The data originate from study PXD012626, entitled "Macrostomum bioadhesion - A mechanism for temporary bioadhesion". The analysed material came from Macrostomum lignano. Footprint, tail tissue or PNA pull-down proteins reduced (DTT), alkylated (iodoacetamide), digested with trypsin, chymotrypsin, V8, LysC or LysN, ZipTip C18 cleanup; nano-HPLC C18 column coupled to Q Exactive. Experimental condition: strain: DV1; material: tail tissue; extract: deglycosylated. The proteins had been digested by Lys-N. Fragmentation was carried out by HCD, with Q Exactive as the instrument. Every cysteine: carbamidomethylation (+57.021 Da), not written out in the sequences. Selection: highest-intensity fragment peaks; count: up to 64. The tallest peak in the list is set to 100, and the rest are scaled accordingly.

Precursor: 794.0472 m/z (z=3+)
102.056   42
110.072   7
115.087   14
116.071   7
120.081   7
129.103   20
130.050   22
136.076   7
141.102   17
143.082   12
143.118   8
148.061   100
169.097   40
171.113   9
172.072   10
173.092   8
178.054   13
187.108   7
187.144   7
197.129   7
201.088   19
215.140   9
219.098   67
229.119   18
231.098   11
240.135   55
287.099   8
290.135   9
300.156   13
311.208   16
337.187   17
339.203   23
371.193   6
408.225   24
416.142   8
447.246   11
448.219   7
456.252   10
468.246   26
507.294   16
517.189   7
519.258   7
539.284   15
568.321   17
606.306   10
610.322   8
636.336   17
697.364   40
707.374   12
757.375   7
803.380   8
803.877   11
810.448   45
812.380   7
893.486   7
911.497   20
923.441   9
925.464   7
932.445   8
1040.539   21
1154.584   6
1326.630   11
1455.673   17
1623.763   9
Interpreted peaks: 148.06 (y1); 219.10 (y2); 290.14 (y3); 757.38 (y8); 925.46 (y10); 568.32 (b6); 697.36 (b7); 810.45 (b8); 911.50 (b9); 456.25 (b9²⁺); 1040.54 (b10); 1154.58 (b11); 606.31 (b12²⁺); 1326.63 (b13); 1455.67 (b14); 1623.76 (b16); 812.38 (b16²⁺); 130.05 (y1-H2O); 201.09 (y2-H2O); 893.49 (b9-H2O); 447.25 (b9-H2O²⁺); 803.38 (b16-H2O²⁺); 803.88 (b16-NH3²⁺); 923.44 (b19-NH3²⁺); 115.09 (internal-AA-CO); 141.10 (internal-PA-CO); 143.08 (internal-AA); 143.12 (internal-AV-CO); 169.10 (internal-PA); 171.11 (internal-AV); 172.07 (internal-NG); 187.14 (internal-LT-CO); 197.13 (internal-LT-H2O); 215.14 (internal-LT); 229.12 (internal-VE); 231.10 (internal-TE); 240.14 (internal-APA); 287.10 (internal-NGD); 300.16 (internal-AVE); 337.19 (internal-PAPA); 339.20 (internal-PAAV); 371.19 (internal-AAVE); 408.23 (internal-PAPAA); 416.14 (internal-ENGD); 468.25 (internal-PAAVE); 507.29 (internal-PAPAAV); 539.28 (internal-PAAVEA); 102.06 (immonium E)
Candidate sequences:
  SGPRAVELTENGDEPAPAAVEAAE: 50%
  SGPRAVEITENGDEPAPAAVEAAE: 50%
These differ only by I and L, which have the same mass.
Observed mass: 2379.120 Da